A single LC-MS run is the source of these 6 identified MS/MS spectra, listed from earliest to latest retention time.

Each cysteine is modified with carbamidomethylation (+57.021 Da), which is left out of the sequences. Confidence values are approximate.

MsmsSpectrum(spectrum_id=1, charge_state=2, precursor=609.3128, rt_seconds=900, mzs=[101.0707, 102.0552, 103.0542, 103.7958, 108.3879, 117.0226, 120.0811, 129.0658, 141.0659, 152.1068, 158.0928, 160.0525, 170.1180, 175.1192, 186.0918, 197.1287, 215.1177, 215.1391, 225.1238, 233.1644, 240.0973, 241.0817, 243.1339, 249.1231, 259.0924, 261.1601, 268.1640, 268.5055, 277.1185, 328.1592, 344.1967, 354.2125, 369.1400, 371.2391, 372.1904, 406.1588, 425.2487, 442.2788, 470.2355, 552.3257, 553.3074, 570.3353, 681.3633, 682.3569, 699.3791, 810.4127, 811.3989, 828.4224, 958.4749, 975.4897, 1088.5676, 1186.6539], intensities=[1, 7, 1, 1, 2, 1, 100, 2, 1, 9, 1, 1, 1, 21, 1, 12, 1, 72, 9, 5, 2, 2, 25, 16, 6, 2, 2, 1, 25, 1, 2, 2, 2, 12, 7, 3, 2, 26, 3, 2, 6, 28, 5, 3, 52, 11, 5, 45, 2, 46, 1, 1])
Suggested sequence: ELFEEQAK[+68.0262]R
Estimated probability: 0.99
Modifications: crotonylation on K8
Elemental formula: C54H84N14O18
Mass error: +1.8 ppm
Explained intensity: 92%
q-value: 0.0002
Protein's organism: Escherichia coli
Annotation: imm(Q) at 101.0707 | a1 at 102.0552 | imm(F) at 120.0811 | y1-NH3 at 158.0928 | y1 at 175.1192 | a2 at 215.1391 | b2-H2O at 225.1238 | int LF-CO at 233.1644 | int EE-H2O at 241.0817 | b2 at 243.1339 | int FE-CO at 249.1231 | int EE at 259.0924 | int LF at 261.1601 | int AK[+68.0262] at 268.1640 | int FE at 277.1185 | y2-NH3 at 354.2125 | y2 at 371.2391 | b3-H2O at 372.1904 | int FEE at 406.1588 | y3-NH3 at 425.2487 | y3 at 442.2788 | y4-H2O at 552.3257 | y4-NH3 at 553.3074 | y4 at 570.3353 | y5-H2O at 681.3633 | y5-NH3 at 682.3569 | y5 at 699.3791 | y6-H2O at 810.4127 | y6-NH3 at 811.3989 | y6 at 828.4224 | y7 at 975.4897 | y8 at 1088.5676

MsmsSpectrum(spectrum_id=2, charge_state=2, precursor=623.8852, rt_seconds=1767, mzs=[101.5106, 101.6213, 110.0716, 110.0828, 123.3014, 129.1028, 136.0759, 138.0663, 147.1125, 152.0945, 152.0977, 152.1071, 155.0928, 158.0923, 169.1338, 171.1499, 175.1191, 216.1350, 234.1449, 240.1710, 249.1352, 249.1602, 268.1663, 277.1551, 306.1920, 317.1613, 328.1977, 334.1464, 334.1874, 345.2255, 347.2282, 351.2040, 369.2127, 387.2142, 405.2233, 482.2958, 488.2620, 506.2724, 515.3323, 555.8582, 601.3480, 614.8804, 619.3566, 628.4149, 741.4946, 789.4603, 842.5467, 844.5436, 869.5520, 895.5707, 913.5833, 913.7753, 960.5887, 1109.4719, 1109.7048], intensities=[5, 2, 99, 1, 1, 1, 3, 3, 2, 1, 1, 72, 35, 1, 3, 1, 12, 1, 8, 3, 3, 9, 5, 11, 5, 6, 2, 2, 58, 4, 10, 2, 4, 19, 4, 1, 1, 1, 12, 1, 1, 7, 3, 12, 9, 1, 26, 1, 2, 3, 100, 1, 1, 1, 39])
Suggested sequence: HK[+68.0262]ATLLGLGLR
Estimated probability: 0.99
Modifications: crotonylation on K2
Elemental formula: C57H99N17O14
Mass error: +0.1 ppm
Explained intensity: 70%
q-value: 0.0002
Protein's organism: Escherichia coli
Annotation: imm(H) at 110.0716 | y1-NH3 at 158.0923 | y1 at 175.1191 | int K[+68.0262]A-CO at 240.1710 | int K[+68.0262]A at 268.1663 | a2 at 306.1920 | b2-NH3 at 317.1613 | y3-NH3 at 328.1977 | b2 at 334.1874 | y3 at 345.2255 | int K[+68.0262]AT-H2O at 351.2040 | int K[+68.0262]AT at 369.2127 | b3-H2O at 387.2142 | b3 at 405.2233 | int K[+68.0262]ATL at 482.2958 | b4-H2O at 488.2620 | b4 at 506.2724 | y5 at 515.3323 | b5-H2O at 601.3480 | precursor-H2O 2+ at 614.8804 | b5 at 619.3566 | y6 at 628.4149 | y7 at 741.4946 | b7 at 789.4603 | y8 at 842.5467 | y9-H2O at 895.5707 | y9 at 913.5833 | y10 at 1109.7048

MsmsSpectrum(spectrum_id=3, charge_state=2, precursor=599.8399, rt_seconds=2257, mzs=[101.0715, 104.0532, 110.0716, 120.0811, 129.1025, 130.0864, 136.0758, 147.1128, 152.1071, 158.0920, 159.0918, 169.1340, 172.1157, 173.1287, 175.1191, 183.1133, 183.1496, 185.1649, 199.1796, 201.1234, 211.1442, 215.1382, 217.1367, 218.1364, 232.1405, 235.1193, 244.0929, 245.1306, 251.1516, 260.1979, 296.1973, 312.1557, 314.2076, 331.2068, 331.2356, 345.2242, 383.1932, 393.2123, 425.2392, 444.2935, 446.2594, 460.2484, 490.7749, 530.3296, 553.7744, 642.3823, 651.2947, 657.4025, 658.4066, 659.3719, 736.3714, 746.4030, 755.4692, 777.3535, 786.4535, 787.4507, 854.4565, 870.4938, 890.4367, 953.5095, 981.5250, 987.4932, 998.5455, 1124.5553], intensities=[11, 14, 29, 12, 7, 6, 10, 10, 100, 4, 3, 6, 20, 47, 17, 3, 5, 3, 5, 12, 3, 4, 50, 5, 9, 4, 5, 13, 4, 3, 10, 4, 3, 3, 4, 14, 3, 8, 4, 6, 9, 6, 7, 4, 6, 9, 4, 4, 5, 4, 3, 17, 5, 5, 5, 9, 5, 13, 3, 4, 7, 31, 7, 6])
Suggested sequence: SLQDLK[+68.0262]DALK
Estimated probability: 0.99
Modifications: crotonylation on K6
Elemental formula: C53H91N13O18
Mass error: +4.0 ppm
Explained intensity: 27%
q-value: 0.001
Protein's organism: Escherichia coli
Annotation: imm(Q) at 101.0715 | y1-H2O at 129.1025 | y1-NH3 at 130.0864 | y1 at 147.1128 | a2 at 173.1287 | b2-H2O at 183.1133 | b2 at 201.1234 | y2 at 260.1979 | b3-NH3 at 312.1557 | y3-NH3 at 314.2076 | y3 at 331.2356 | int K[+68.0262]DA at 383.1932 | int DLK[+68.0262] at 425.2392 | y4 at 446.2594 | y8-H2O 2+ at 490.7749 | y5 at 642.3823 | y6 at 755.4692 | y7 at 870.4938 | y8-NH3 at 981.5250 | y8 at 998.5455

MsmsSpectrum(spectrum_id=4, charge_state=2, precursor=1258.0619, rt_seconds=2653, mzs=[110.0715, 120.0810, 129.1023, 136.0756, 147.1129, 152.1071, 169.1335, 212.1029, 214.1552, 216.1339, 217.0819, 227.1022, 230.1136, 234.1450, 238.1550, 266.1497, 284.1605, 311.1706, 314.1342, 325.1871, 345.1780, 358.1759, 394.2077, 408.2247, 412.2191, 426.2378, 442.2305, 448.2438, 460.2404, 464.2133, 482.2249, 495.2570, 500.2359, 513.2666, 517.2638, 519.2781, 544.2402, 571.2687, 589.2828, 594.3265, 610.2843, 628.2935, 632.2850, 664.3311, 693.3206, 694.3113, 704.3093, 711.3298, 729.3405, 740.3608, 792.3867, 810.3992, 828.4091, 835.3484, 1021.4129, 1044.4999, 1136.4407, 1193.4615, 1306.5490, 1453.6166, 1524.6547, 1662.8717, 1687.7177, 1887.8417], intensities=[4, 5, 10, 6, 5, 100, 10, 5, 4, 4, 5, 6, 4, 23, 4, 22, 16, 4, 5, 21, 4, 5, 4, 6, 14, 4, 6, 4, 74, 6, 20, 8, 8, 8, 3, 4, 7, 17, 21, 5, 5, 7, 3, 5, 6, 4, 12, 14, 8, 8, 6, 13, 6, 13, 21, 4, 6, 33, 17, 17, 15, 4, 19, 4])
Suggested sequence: DTSK[+68.0262]QTVYAFLGDGEMDEPESK
Estimated probability: 0.99
Modifications: crotonylation on K4
Elemental formula: C108H163N25O42S
Mass error: -0.6 ppm
Explained intensity: 73%
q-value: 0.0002
Protein's organism: Escherichia coli
Annotation: imm(F) at 120.0810 | y1-H2O at 129.1023 | imm(Y) at 136.0756 | y1 at 147.1129 | int QT-H2O at 212.1029 | y2-H2O at 216.1339 | b2 at 217.0819 | int EP at 227.1022 | int QT at 230.1136 | y2 at 234.1450 | int SK[+68.0262]-H2O at 266.1497 | int SK[+68.0262] at 284.1605 | int PES at 314.1342 | int K[+68.0262]Q at 325.1871 | y3-H2O at 345.1780 | int SK[+68.0262]Q-H2O at 394.2077 | int K[+68.0262]QT-H2O at 408.2247 | int SK[+68.0262]Q at 412.2191 | int K[+68.0262]QT at 426.2378 | y4-H2O at 442.2305 | y4 at 460.2404 | b4-H2O at 482.2249 | int YAFL at 495.2570 | b4 at 500.2359 | int TSK[+68.0262]Q at 513.2666 | y5-H2O at 571.2687 | y5 at 589.2828 | b5-H2O at 610.2843 | b5 at 628.2935 | y6 at 704.3093 | b6-H2O at 711.3298 | b6 at 729.3405 | b7-H2O at 810.3992 | b7 at 828.4091 | y7 at 835.3484 | y9 at 1021.4129 | b9-H2O at 1044.4999 | y10 at 1136.4407 | y11 at 1193.4615 | y12 at 1306.5490 | y13 at 1453.6166 | y14 at 1524.6547 | y15 at 1687.7177 | y17 at 1887.8417

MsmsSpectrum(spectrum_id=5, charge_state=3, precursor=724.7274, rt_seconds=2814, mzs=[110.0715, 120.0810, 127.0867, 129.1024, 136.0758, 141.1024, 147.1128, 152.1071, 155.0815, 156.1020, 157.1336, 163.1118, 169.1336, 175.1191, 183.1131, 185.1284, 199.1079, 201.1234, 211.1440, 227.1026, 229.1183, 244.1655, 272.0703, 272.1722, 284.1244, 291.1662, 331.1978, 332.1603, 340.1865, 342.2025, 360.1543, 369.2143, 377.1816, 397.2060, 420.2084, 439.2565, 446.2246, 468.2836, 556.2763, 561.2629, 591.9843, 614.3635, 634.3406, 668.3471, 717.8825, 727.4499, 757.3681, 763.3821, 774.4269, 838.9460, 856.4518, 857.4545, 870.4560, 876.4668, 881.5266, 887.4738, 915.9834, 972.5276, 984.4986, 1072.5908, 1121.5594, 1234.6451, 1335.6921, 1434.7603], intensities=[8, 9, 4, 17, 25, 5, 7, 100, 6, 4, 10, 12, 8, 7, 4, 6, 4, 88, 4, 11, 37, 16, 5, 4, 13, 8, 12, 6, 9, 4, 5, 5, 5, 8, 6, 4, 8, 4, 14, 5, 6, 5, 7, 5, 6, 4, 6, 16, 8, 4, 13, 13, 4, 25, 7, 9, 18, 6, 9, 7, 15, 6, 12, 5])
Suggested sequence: DIIGPELVTLHNLK[+68.0262]DDSPK
Estimated probability: 0.90
Modifications: crotonylation on K14
Elemental formula: C97H158N24O32
Mass error: +6.0 ppm
Explained intensity: 47%
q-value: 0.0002
Protein's organism: Escherichia coli
Annotation: imm(H) at 110.0715 | y1-H2O at 129.1024 | y1 at 147.1128 | a2 at 201.1234 | b2 at 229.1183 | y2 at 244.1655 | int GPE at 284.1244 | y3 at 331.1978 | int PEL at 340.1865 | b3 at 342.2025 | int IGPE at 397.2060 | int PELV at 439.2565 | y4 at 446.2246 | y11 2+ at 668.3471 | y12 2+ at 717.8825 | y6 at 757.3681 | y13 2+ at 774.4269 | y14 2+ at 838.9460 | y7 at 870.4560 | y15 2+ at 887.4738 | y16 2+ at 915.9834 | y17 2+ at 972.5276 | y8 at 984.4986 | y9 at 1121.5594 | y10 at 1234.6451 | y11 at 1335.6921 | y12 at 1434.7603

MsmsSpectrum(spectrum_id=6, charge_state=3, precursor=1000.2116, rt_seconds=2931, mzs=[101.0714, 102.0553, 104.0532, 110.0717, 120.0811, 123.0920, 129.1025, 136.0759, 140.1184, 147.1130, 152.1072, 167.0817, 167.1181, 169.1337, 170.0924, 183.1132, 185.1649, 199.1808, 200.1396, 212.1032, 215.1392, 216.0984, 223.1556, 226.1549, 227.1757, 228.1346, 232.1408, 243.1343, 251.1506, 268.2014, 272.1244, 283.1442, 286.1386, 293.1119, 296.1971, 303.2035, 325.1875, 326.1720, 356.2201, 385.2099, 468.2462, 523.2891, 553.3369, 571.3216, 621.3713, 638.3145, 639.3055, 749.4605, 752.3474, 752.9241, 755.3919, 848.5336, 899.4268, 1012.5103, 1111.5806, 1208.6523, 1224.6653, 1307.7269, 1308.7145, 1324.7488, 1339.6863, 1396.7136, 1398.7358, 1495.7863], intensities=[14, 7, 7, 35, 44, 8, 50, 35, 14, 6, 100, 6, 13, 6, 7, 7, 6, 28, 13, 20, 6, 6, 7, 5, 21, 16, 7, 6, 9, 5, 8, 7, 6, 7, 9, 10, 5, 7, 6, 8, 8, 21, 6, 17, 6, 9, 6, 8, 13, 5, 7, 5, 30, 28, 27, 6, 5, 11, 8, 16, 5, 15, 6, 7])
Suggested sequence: ILENGEVKPLDVK[+68.0262]VGDIVIFNDGYGVK
Estimated probability: 0.98
Modifications: crotonylation on K13
Elemental formula: C138H220N32O42
Mass error: +2.2 ppm
Explained intensity: 64%
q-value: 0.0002
Protein's organism: Escherichia coli
Annotation: imm(E) at 102.0553 | imm(F) at 120.0811 | y1-H2O at 129.1025 | imm(Y) at 136.0759 | y1 at 147.1130 | y3 2+ at 152.1072 | a2 at 199.1808 | int LE-CO at 215.1392 | int KP at 226.1549 | b2 at 227.1757 | int LE at 243.1343 | int VK[+68.0262]-CO at 268.2014 | int VGD at 272.1244 | int GEV at 286.1386 | int VK[+68.0262] at 296.1971 | y3 at 303.2035 | int PLD at 326.1720 | b3 at 356.2201 | int VGDI at 385.2099 | int K[+68.0262]VGD at 468.2462 | y5 at 523.2891 | y6 at 638.3145 | b6-NH3 at 639.3055 | b7 at 755.3919 | y8 at 899.4268 | y9 at 1012.5103 | y10 at 1111.5806 | b11 at 1208.6523 | y11 at 1224.6653 | b12 at 1307.7269 | y12 at 1339.6863 | y13 at 1396.7136 | y14 at 1495.7863

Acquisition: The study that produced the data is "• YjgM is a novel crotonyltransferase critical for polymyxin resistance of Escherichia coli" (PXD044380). Source organism: Escherichia coli. Whole-cell protein digested with trypsin; crotonyl-lysine peptides enriched with anti-crotonyl resin; nanoLC on a 15 cm C18 column with a 40 min gradient; NSI Q Exactive Plus MS/MS. Sample conditions: material: whole-cell protein; genotype: wild type; extract: crotonyl-lysine peptide enrichment. Proteolysis: trypsin. Peptide fragmentation: HCD.